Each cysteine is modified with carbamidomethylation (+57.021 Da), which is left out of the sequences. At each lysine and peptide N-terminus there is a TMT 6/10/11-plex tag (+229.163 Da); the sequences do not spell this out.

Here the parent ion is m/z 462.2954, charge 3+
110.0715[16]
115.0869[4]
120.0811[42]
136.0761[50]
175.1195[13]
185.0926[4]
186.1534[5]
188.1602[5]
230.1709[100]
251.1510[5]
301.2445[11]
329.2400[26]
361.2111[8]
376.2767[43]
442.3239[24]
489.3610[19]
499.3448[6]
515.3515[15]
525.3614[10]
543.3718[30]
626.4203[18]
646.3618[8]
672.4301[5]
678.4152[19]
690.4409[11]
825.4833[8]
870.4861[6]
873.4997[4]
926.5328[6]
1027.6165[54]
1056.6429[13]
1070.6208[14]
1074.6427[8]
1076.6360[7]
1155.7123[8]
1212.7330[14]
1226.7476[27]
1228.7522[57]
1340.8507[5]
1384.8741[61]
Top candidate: VLTFYRK
Confidence: very high, 99%
Competing matches: none found
Modified residues: only the fixed ones
Mass error: -0.0 ppm
Cleavages seen: 5 of 6
Protein: Heat shock 70 kDa protein 4 (HSPA4, P34932)
Protein positions: 431-437
Order not fixed by the main ion series: Y5-R6
Fragment assignments:
376.2767  y1+
1056.6429  y6+
329.2400  b1+
442.3239  b2+
543.3718  b3+
690.4409  b4+
515.3515  y2-NH3+
678.4152  y3-NH3+
825.4833  y4-NH3+
926.5328  y5-NH3+
525.3614  b3-H2O+
672.4301  b4-H2O+
301.2445  a1+
1384.8741  parent+
120.0811  imm F
136.0761  imm Y
230.1709  cleaved tag

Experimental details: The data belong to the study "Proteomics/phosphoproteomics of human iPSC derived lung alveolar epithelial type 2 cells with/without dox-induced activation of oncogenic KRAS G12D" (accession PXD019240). The sample comes from Homo sapiens. Experimental condition: strain: iPSC line with NKX2-1 GFP and SFTPC tdTomato reporters; material: iPSC-derived alveolar epithelial type 2 cells; genotype: doxycycline-inducible KRAS G12D in AAVS1; extract: whole proteome; tmt mix: doxycycline vs vehicle. Digestion was done with trypsin. What were the spectra measured on? Q Exactive HF-X. The peak lists were processed by MaxQuant, which moves fragments of known charge to their 1+ m/z.